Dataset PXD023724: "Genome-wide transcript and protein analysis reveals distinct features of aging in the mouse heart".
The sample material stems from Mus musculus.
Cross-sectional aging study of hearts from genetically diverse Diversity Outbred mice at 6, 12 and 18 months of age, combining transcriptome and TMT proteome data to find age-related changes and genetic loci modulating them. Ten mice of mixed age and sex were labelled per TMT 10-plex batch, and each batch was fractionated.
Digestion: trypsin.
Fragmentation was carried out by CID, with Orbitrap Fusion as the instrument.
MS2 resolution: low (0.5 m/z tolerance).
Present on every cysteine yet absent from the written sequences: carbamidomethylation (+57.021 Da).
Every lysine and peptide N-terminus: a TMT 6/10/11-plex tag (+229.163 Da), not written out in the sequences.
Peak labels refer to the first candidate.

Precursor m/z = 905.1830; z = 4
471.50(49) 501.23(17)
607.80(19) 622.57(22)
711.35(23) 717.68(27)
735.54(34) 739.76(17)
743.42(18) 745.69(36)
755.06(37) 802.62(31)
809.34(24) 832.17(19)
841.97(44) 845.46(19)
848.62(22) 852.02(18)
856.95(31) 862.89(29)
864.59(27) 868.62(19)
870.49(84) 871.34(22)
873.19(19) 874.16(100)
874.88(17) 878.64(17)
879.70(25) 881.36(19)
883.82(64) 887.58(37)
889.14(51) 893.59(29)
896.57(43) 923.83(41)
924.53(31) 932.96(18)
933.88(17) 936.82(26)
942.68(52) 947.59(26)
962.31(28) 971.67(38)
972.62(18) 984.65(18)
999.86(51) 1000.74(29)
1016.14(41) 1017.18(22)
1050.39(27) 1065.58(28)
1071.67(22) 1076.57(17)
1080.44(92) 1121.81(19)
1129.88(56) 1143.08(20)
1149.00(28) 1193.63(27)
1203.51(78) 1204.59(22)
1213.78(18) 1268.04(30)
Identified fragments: none made
Proposed peptide: unassigned
Neutral mass: 3616.703 Da